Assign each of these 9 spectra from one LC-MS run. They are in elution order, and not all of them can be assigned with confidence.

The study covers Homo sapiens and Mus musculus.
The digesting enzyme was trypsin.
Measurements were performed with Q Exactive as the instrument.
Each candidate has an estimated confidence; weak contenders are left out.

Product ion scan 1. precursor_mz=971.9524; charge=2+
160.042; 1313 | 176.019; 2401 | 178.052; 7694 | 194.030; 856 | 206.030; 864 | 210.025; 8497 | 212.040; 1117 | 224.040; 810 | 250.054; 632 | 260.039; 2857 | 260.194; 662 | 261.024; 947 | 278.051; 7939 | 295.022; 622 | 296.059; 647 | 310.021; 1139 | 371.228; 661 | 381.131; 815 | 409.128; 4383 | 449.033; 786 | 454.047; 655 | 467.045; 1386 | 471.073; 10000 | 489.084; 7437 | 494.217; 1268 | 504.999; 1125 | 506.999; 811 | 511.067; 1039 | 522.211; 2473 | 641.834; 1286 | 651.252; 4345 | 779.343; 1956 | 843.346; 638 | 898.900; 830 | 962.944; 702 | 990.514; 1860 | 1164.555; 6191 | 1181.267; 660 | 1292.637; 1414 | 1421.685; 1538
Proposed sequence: C[Carbamidomethyl]Q[Ammonia-loss]HLEKPETTSTC[Carbamidomethyl]QLK, 40%
Assignments: {"260.194": "y2", "371.228": "y3-NH3", "381.131": "a3", "409.128": "b3", "494.217": "b8-H2O^2", "522.211": "b4", "651.252": "b5", "779.343": "b6", "898.900": "b15^2", "962.944": "prec-H2O^2", "1164.555": "y10", "1292.637": "y11", "1421.685": "y12"}

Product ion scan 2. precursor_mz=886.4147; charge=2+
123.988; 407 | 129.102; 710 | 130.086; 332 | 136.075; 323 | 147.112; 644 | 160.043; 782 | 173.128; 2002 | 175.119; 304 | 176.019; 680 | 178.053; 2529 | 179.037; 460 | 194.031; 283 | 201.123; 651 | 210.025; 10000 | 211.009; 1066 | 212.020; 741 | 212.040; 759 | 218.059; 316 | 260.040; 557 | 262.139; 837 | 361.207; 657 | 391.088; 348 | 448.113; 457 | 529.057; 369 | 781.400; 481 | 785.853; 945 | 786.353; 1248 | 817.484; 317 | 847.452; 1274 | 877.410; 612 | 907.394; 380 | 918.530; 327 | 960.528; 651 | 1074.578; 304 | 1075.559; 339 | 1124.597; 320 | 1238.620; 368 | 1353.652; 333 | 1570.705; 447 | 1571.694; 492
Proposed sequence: SIGC[Carbamidomethyl]DDYLGSDKVVDK isolated at M+1, 98%
Formula: C74H119N19O29S
Cleavages seen: 8 of 15
Assignments: {"129.102": "y1-H2O", "130.086": "y1-NH3", "136.075": "immonium Y", "147.112": "y1", "173.128": "a2", "201.123": "b2", "262.139": "y2", "361.207": "y3", "391.088": "internal-C[Carbamidomethyl]DD", "448.113": "internal-GC[Carbamidomethyl]DD", "785.853": "y14^2", "786.353": "y14^2 isotope", "847.452": "y8", "960.528": "y9", "1238.620": "y11", "1353.652": "y12", "1570.705": "y14"}

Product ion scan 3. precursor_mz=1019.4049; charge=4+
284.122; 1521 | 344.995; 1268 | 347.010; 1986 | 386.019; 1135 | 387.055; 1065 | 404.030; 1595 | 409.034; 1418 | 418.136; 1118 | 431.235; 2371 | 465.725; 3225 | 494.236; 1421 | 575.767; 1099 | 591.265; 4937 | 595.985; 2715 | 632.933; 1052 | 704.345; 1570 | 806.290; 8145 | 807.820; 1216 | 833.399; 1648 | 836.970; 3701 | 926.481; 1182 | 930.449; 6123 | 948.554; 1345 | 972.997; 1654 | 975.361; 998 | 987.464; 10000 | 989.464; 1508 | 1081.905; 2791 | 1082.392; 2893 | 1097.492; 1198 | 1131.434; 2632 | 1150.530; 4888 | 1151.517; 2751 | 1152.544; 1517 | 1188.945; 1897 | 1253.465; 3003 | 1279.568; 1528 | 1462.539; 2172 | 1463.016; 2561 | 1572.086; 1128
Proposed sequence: C[Carbamidomethyl]VRDC[Carbamidomethyl]DPGYHAGPEGTC[Carbamidomethyl]DDVDEC[Carbamidomethyl]QEYGPEIC[Carbamidomethyl]GAQR isolated at M+2, 90%
Formula: C162H242N50O64S5
Cleavages seen: 14 of 34
Assignments: {"284.122": "internal-GPE", "418.136": "internal-EC[Carbamidomethyl]Q", "431.235": "y4", "465.725": "y8^2", "494.236": "y9^2", "575.767": "y10^2", "591.265": "y5", "704.345": "y6", "806.290": "b6", "807.820": "b14^2", "833.399": "y7", "930.449": "y8", "987.464": "y9", "1081.905": "b19^2", "1131.434": "b20^2", "1150.530": "y10", "1188.945": "b21^2", "1253.465": "b22^2", "1279.568": "y11", "1572.086": "b27^2"}

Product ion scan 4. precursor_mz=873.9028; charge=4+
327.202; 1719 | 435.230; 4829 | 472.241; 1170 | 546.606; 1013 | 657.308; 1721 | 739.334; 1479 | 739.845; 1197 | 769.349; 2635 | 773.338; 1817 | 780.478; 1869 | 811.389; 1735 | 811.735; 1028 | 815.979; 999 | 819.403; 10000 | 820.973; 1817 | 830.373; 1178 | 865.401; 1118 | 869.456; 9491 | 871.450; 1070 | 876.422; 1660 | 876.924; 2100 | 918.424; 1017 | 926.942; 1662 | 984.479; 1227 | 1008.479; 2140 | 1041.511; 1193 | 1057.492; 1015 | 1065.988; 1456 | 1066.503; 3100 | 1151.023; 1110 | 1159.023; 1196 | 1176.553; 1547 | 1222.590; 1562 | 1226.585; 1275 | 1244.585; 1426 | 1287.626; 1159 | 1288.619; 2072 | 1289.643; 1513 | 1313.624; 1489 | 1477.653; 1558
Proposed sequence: LNVFKN[Deamidated]DQDTWDYTNPNLSGQGDPGSNPNKR, 60% or LNVFKNDQ[Deamidated]DTWDYTNPNLSGQGDPGSNPNKR, 15% or LN[Deamidated]VFKNDQDTWDYTNPNLSGQGDPGSNPNKR, 5%
These differ only in where the modification sits.
Assignments for the first candidate: {"327.202": "b3", "435.230": "y8^2", "546.606": "y16^3", "657.308": "y13^2", "739.334": "b12^2", "819.403": "y16^2", "869.456": "y8", "876.422": "y17^2", "876.924": "y17^2 isotope", "918.424": "y18-NH3^2", "926.942": "y18^2", "984.479": "y9", "1008.479": "y19^2", "1041.511": "y10", "1057.492": "b9-H2O", "1065.988": "y20^2", "1159.023": "y21^2", "1176.553": "b10", "1226.585": "y12", "1313.624": "y13", "1477.653": "b12"}

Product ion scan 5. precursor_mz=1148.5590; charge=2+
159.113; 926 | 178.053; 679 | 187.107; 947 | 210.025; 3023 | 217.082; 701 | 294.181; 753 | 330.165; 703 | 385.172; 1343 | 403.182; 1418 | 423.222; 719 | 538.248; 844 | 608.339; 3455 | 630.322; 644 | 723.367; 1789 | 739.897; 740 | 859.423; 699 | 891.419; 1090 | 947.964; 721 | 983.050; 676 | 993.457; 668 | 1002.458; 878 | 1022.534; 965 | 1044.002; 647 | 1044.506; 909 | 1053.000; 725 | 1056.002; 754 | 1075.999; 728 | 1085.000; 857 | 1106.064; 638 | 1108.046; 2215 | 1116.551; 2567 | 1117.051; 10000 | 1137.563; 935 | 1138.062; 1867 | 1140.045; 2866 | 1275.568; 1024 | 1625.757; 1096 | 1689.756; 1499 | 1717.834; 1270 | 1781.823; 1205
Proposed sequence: SVSELPIM[Oxidation]HQDWLNGKEFK with a sodium ion in place of a proton (+21.982 Da) (unlocalised), 40%
Assignments: {"159.113": "a2", "187.107": "b2", "294.181": "y2", "330.165": "internal-SEL", "385.172": "b4-H2O", "403.182": "b4", "423.222": "y3", "608.339": "y5", "993.457": "b17-NH3^2", "1116.551": "prec-CH4SO^2", "1140.045": "prec-NH3^2", "1275.568": "b11"}

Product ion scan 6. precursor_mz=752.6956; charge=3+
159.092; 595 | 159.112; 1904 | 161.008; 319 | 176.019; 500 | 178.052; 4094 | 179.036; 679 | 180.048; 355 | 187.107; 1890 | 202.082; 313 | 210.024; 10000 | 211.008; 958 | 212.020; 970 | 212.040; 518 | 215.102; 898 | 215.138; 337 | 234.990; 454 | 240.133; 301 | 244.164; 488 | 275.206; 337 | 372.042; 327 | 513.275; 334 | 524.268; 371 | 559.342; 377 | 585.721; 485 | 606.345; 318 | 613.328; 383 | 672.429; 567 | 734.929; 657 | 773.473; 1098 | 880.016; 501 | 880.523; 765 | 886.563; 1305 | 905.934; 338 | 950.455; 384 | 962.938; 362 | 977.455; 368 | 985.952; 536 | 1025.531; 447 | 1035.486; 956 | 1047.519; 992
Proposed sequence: SVVC[Carbamidomethyl]SDVEQQVIVIEEEKK with a calcium ion in place of two protons (+37.947 Da); the site is not settled, 40%
Assignments: {"159.112": "a2", "187.107": "b2", "275.206": "y2", "905.934": "y15^2", "985.952": "y16^2", "1035.486": "y17^2"}

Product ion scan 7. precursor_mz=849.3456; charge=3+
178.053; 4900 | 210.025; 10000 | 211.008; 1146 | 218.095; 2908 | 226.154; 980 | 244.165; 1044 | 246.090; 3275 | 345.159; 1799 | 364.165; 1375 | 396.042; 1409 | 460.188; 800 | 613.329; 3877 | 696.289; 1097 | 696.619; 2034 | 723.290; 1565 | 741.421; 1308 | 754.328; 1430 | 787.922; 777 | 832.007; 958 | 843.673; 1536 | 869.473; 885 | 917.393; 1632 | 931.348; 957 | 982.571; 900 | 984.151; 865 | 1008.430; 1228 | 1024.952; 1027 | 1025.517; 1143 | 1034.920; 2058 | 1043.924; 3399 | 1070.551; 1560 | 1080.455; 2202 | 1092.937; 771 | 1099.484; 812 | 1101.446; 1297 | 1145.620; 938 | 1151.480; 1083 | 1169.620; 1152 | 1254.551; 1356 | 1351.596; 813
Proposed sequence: NMVDPKDIDDDLEGEVTEEC[Carbamidomethyl]GK with a calcium ion in place of two protons (+37.947 Da) (unlocalised), 40%
Assignments: {"218.095": "a2", "246.090": "b2", "345.159": "b3", "364.165": "y3", "460.188": "b4", "843.673": "prec-NH3^3", "931.348": "y16^2", "1008.430": "y9", "1034.920": "y18-H2O^2", "1043.924": "y18^2", "1101.446": "y19^2"}

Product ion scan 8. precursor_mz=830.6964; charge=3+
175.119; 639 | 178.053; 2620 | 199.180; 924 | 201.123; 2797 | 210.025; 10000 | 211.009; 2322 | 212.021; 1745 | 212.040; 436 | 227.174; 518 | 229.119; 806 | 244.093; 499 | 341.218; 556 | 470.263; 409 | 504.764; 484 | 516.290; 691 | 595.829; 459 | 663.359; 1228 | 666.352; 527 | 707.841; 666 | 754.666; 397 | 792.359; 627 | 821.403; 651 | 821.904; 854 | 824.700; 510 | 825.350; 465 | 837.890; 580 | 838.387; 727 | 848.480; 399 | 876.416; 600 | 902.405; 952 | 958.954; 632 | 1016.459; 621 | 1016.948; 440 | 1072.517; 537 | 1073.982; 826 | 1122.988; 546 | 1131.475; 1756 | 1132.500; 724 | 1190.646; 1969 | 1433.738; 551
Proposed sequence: DIDDDLEGEVTEEC[Carbamidomethyl]GKFGAVNR with a sodium ion in place of a proton (+21.982 Da); the site is not settled, 90%
Assignments: {"175.119": "y1", "201.123": "a2", "229.119": "b2", "504.764": "y9^2", "516.290": "y5", "663.359": "y6", "754.666": "y20^3", "792.359": "y21^3", "824.700": "prec-H2O^3", "837.890": "y15^2", "838.387": "y15^2 isotope", "848.480": "y8", "902.405": "y16^2", "958.954": "y17^2", "1016.459": "y18^2", "1073.982": "y19^2", "1122.988": "y20-NH3^2", "1131.475": "y20^2"}

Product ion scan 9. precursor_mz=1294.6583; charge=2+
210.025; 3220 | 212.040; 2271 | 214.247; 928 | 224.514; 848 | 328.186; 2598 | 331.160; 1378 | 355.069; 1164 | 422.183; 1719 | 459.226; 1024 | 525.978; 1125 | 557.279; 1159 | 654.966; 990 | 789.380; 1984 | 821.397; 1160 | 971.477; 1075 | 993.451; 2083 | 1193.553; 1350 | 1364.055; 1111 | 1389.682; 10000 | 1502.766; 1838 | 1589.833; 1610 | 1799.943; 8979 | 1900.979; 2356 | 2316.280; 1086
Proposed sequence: none found